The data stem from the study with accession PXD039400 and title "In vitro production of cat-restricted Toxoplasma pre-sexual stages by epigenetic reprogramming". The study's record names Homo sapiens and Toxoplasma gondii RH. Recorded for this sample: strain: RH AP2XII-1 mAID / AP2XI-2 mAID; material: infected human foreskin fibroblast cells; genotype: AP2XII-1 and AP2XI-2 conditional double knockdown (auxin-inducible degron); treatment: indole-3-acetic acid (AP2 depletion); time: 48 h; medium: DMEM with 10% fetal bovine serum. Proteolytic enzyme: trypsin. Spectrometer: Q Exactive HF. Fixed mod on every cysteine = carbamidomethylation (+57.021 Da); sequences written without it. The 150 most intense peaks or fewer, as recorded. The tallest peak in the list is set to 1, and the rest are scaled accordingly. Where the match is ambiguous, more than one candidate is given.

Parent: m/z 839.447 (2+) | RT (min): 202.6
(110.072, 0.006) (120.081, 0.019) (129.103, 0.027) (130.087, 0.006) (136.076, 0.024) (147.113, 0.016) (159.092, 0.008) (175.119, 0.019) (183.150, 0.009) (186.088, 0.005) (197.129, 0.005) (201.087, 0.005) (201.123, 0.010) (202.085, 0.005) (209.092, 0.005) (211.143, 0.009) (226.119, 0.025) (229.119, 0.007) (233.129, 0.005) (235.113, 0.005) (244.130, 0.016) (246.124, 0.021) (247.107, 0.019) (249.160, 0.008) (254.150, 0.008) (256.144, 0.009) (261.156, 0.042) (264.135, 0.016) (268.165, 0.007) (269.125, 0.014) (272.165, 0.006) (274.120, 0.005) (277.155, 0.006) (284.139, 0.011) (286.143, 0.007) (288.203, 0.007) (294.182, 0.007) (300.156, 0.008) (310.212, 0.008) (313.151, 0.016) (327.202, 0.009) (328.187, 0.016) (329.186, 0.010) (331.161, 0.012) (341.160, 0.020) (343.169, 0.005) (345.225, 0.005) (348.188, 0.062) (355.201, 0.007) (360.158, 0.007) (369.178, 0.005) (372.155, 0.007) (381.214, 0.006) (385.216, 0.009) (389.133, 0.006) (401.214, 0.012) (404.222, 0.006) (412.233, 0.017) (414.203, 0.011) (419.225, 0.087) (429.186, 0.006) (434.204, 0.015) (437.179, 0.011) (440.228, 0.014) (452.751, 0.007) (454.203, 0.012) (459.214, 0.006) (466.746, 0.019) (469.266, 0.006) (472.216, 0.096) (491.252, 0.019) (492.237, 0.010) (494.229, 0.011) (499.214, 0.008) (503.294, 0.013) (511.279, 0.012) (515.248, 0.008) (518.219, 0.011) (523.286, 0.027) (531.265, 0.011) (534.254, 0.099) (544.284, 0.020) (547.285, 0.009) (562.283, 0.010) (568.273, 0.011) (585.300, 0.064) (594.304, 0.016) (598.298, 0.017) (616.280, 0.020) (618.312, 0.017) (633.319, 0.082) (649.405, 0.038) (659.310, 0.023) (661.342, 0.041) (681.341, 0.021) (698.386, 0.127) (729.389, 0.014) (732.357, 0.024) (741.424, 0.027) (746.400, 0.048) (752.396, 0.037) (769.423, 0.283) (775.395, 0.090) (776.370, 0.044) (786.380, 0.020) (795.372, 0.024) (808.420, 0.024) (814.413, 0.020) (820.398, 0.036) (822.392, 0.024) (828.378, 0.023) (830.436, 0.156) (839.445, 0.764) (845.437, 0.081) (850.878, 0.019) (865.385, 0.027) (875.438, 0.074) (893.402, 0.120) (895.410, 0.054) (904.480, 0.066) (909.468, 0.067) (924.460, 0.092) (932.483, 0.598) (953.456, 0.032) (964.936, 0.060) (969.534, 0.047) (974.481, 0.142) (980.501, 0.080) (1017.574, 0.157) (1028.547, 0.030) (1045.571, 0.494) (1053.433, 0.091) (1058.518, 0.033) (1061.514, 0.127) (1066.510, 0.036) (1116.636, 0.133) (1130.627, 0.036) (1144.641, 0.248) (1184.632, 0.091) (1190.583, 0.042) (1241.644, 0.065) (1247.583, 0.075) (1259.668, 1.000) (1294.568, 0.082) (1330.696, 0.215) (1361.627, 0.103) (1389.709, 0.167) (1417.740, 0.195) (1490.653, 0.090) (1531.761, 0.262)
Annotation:
  147.113 y(1) +K
  261.156 y(2) +N
  348.188 y(3) +S
  419.225 y(4) +A
  534.254 y(5) +D
  633.319 y(6) +V
  746.400 y(7) +L
  909.468 y(8) +Y
  980.501 y(9) +A
  472.216 b(4)
  585.300 b(5) +L
  698.386 b(6) +I
  769.423 b(7) +A
  385.216 b(7)²⁺
  932.483 b(8) +Y
  466.746 b(8)²⁺
  1045.571 b(9) +L
  523.286 b(9)²⁺
  1144.641 b(10) +V
  1259.668 b(11) +D
  1330.696 b(12) +A
  1417.740 b(13) +S
  1531.761 b(14) +N
  129.103 y(1)-H2O
  130.087 y(1)-NH3
  244.130 y(2)-NH3
  331.161 y(3)-NH3
  401.214 y(4)-H2O
  729.389 y(7)-NH3
  269.125 b(2)-NH3
  454.203 b(4)-H2O
  568.273 b(5)-NH3
  752.396 b(7)-NH3
  1028.547 b(9)-NH3
  1241.644 b(11)-H2O
  741.424 a(7)
  1017.574 a(9)
  1116.636 a(10)
  830.436 prec-H2O²⁺
  839.445 prec²⁺
  201.123 internal DL-CO
  229.119 internal DL
  249.160 internal YL-CO
  277.155 internal YL
  286.143 internal VDA
  300.156 internal ADL
  328.187 internal LVD
  491.252 internal YLVD
  136.076 imm. Y
Peptide matches:
#1 ERADLIAYLVDASNK - probable, 85%
#2 READLIAYLVDASNK - unlikely, 15%
These differ by one swap of neighbours.
Theoretical neutral mass: 1676.8733 Da
Cleavages seen: 11 of 14
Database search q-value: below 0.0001
Source protein: Cytochrome c, putative (BN1205_070120, B9PQQ9)
Stretches of unproven order: E1-D4